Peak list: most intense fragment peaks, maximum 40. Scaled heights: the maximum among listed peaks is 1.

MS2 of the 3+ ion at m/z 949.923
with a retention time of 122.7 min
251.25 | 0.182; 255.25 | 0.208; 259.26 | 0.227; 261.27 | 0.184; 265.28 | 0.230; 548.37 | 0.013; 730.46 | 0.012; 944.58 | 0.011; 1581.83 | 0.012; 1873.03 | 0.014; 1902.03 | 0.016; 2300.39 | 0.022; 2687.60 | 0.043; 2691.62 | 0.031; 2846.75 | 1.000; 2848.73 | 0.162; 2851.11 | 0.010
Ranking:
1) [TMTpro]-IQALLDK[TMTpro]YNAEK[TMTpro]PK[TMTpro]: 0.60
2) something unlisted: 0.40
Ion assignments:
251.25 | 0.182 "?"; 255.25 | 0.208 "?"; 259.26 | 0.227 "?"; 261.27 | 0.184 "?"; 265.28 | 0.230 "?"; 548.37 | 0.013 "y2+"; 730.46 | 0.012 "?"; 944.58 | 0.011 "?"; 1581.83 | 0.012 "?"; 1873.03 | 0.014 "?"; 1902.03 | 0.016 "?"; 2300.39 | 0.022 "b12+"; 2687.60 | 0.043 "?"; 2691.62 | 0.031 "?"; 2846.75 | 1.000 "?"; 2848.73 | 0.162 "?"; 2851.11 | 0.010 "?"

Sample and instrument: Sample species: Cricetulus griseus. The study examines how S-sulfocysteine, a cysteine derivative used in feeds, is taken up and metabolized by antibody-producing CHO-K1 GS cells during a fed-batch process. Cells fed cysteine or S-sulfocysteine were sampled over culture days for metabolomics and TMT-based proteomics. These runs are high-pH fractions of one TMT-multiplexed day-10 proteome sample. Conditions of this sample: run type: fraction series; strain: CHO-K1 GS; material: cells; extract: tryptic peptides, high pH reversed-phase fraction; fraction: fraction 4. Peptides were produced with trypsin as the protease. The instrument in this experiment was timsTOF Pro.